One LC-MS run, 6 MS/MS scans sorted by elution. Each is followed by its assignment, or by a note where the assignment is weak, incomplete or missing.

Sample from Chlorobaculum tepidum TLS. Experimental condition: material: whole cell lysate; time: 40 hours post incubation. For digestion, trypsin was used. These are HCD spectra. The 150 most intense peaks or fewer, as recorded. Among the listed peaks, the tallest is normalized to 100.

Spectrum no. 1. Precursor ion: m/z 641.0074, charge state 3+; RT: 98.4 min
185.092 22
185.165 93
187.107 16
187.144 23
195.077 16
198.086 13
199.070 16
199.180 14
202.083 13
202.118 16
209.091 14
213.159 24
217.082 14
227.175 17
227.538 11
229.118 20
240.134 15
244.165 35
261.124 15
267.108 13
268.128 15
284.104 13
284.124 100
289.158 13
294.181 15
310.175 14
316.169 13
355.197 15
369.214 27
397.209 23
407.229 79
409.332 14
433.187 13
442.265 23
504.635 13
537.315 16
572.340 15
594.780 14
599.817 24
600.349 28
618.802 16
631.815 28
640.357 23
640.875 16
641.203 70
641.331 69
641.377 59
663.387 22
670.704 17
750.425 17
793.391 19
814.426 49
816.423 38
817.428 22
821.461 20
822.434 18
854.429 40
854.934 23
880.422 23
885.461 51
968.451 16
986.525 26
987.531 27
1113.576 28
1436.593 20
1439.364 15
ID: VLYGM[+15.9949]HELGLQAGKPYK picked at isotope +1
Match probability: 40%
Alternatives: none
Peak identities:
ion	m/z
a2	185.165
y3	407.229
y15^2+	854.429
b2	213.159
y15^2+ isotope	854.934
y6	663.387
y15-CH4SO^2+	822.434
y2	310.175

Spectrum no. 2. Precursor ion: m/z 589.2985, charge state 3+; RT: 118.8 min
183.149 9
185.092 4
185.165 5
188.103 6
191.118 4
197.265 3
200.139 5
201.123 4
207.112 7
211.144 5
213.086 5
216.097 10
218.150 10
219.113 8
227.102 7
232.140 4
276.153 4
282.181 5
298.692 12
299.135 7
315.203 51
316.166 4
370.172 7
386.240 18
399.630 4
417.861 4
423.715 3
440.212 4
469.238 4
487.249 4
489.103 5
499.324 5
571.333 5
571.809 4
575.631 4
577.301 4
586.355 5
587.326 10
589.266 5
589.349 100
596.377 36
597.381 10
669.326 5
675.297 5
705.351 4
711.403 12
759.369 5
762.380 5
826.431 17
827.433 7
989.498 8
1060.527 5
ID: NTTAVAFAYDDPIAPAK picked at isotope +1
Match probability: 99%
Alternatives: none
Theoretical neutral mass: 1763.8730 Da
Share of listed intensity explained: 58%
Peak identities:
ion	m/z
y3	315.203
y6	596.377
y4	386.240
y8	826.431
y6^2+	298.692
y7	711.403
b2	216.097
y2	218.150
y6 isotope	597.381
int PI-CO	183.149
y9	989.498
int AF	219.113
b4-H2O	370.172
b3-H2O	299.135
y8 isotope	827.433
a2	188.103
y10	1060.527
int PI	211.144
y5	499.324
int PIA	282.181
y2-H2O	200.139
b8-NH3	759.369
int DP	213.086
b5-H2O	469.238
b7	705.351
b5	487.249
int AF-CO	191.118
int DP-CO	185.092
y2-NH3	201.123

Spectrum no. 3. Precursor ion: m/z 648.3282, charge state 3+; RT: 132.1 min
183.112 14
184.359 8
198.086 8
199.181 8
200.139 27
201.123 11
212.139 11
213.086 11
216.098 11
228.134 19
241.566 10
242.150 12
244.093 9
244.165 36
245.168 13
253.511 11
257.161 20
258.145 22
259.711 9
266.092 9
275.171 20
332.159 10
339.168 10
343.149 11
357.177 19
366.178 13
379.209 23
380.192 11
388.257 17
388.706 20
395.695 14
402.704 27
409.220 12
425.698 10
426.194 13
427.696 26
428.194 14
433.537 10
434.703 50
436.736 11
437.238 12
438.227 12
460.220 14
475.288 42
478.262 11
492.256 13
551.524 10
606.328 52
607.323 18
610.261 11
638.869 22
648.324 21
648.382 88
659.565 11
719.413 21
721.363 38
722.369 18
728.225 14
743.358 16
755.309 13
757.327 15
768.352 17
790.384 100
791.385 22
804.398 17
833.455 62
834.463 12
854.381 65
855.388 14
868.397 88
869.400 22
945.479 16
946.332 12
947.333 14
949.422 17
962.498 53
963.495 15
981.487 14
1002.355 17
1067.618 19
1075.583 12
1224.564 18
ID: no confident match

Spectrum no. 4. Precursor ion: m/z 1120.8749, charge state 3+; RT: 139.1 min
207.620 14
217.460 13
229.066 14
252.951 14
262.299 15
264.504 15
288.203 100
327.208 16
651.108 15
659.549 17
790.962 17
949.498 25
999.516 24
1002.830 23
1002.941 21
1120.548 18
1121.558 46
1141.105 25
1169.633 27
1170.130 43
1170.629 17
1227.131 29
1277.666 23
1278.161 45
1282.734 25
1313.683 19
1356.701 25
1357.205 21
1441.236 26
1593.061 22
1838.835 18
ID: YSDDPASATN[+0.9840]GGLITSGSGNPDLEVATLRPDLR
Match probability: 85%
Alternatives: none
Theoretical neutral mass: 3359.6117 Da
Precursor mass error: -2.6 ppm
Share of listed intensity explained: 52%
Peak identities:
ion	m/z
y2	288.203
y25^2+ isotope	1278.161
y23^2+ isotope	1170.130
y24^2+	1227.131
y23^2+	1169.633
y11	1282.734
y27^2+	1356.701
y22^2+	1141.105
y19^2+	999.516
y25^2+	1277.666
y27^2+ isotope	1357.205
y23^2+ 2nd isotope	1170.629

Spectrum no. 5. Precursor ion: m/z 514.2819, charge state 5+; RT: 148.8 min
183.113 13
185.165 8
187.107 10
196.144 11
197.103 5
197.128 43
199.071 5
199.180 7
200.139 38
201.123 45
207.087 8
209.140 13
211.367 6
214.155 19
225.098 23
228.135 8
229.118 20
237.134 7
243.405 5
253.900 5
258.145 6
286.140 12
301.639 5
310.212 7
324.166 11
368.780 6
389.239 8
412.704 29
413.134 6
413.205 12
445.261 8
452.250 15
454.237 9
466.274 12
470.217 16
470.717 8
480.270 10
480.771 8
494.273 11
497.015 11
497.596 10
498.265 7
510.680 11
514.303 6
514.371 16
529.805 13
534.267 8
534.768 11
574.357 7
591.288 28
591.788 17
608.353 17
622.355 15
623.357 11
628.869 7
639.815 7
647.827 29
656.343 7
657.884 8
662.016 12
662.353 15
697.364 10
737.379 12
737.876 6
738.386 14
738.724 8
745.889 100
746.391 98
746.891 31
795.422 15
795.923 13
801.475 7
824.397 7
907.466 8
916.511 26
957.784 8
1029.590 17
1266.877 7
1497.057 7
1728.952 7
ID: QILDLGLSHVPVLNKDYTDRNR picked at isotope +1
Match probability: 99%
Alternatives: none
Theoretical neutral mass: 2565.3663 Da
Share of listed intensity explained: 74%
Peak identities:
ion	m/z
y12^2+	745.889
y12^2+ isotope	746.391
int LS	201.123
int VP	197.128
int LN-CO	200.139
y12^2+ 2nd isotope	746.891
y6^2+	412.704
y10^2+	647.827
y9^2+	591.288
int SH	225.098
int LD	229.118
a2	214.155
y9^2+ isotope	591.788
y7^2+	470.217
y13^2+	795.422
b6-H2O	622.355
y17^3+ isotope	662.353
b4-H2O	452.250
y13^2+ isotope	795.923
b10-H2O^2+	529.805
int LS-H2O	183.113
int HV-CO	209.140
y12-NH3^2+	737.379
y6^2+ isotope	413.205
int DLG	286.140
y17^3+	662.016
int SHV	324.166
b6-H2O isotope	623.357
y8^2+ isotope	534.768
prec-NH3^5+	510.680
y12^3+	497.596
y11^2+	697.364
b9-H2O^2+	480.270
y7^2+ isotope	470.717
y8^2+	534.267
int SH-H2O	207.087
int LN	228.135
y3	445.261
b9-H2O^2+ isotope	480.771
y15^2+	907.466
y6	824.397
int HV	237.134
int PVL	310.212
y12-NH3^2+ isotope	737.876
int GLS	258.145
int SH-CO	197.103

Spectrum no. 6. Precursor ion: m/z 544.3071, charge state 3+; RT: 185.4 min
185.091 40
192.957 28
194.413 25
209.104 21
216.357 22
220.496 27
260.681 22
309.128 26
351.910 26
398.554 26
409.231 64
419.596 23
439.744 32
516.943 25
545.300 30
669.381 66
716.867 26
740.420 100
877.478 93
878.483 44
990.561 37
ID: PSIETLLHAFLPHR
Match probability: 90%
Alternatives: none
Theoretical neutral mass: 1629.8991 Da
Precursor mass error: +0.2 ppm
Share of listed intensity explained: 58%
Peak identities:
ion	m/z
y6	740.420
y7	877.478
y5	669.381
y3	409.231
y7 isotope	878.483
b2	185.091
y8	990.561
int HA	209.104